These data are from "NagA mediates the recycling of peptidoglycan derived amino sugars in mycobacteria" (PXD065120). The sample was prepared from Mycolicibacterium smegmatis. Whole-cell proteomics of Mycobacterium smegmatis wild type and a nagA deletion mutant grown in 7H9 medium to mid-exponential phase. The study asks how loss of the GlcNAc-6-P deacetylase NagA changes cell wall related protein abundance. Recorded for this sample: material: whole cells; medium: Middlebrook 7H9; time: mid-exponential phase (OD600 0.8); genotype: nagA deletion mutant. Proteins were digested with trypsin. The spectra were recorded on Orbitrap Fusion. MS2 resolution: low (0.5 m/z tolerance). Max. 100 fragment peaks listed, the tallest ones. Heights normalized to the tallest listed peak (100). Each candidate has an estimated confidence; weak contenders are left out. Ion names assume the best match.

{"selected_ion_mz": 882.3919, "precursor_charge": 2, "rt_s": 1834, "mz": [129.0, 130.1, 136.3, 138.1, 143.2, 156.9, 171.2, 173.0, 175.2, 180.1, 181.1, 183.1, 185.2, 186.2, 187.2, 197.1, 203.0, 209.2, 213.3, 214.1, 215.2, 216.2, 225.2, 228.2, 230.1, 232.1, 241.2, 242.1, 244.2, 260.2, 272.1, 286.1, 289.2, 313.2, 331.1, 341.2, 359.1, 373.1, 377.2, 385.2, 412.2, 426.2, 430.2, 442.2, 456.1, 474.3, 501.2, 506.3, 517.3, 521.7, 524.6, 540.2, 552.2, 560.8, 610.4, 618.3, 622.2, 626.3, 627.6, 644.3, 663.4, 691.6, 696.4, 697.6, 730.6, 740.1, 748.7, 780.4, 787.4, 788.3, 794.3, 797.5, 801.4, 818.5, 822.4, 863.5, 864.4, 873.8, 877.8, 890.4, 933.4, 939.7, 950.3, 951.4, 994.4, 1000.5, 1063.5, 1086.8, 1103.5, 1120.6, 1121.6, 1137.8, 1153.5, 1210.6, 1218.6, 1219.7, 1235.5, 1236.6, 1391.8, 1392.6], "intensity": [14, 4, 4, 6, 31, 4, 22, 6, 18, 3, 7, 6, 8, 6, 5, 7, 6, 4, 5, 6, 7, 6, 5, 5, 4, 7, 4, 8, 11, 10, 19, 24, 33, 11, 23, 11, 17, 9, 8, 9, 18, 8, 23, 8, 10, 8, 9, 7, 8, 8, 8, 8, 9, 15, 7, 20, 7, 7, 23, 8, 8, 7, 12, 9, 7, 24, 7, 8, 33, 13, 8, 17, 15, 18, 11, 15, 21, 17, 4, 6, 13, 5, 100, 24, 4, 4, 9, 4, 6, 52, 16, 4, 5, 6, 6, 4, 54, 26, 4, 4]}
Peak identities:
143.2 → a2+
171.2 → b2+
175.2 → y1+
214.1 → y2-H2O+
215.2 → y2-NH3+
232.1 → y2+
272.1 → y3-NH3+
286.1 → b3+
289.2 → y3+
373.1 → b4+
412.2 → b5-H2O+
426.2 → y4+
430.2 → b5+
501.2 → a6+
540.2 → y5+
560.8 → y10++
610.4 → y6-NH3+
618.3 → y11++
626.3 → b7-H2O+
644.3 → b7+
696.4 → y13++
740.1 → y14++
787.4 → y7+
788.3 → y7+ M+1
797.5 → y15++
873.8 → parent-H2O++
933.4 → y8-NH3+
950.3 → y8+
951.4 → y8+ M+1
1063.5 → y9+
1103.5 → y10-NH3+
1120.6 → y10+
1121.6 → y10+ M+1
1218.6 → y11-NH3+
1219.7 → y11-NH3+ M+1
1235.5 → y11+
1236.6 → y11+ M+1
Best hit: AVDSGVDGIYC(cam)SNHGGR
Conf.: 0.99
Molecular formula: C71H110N24O27S; Theoretical neutral mass: 1762.7693 Da; Precursor mass error: -0.0 ppm; Explained intensity: 59%; Bond coverage: 14 of 16; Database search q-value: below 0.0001; Protein match: L-lactate 2-monooxygenase (MSMEI_3870, I7FNP4); Location: 278-294; Residues the ladder does not order: A1-V2, C11-S12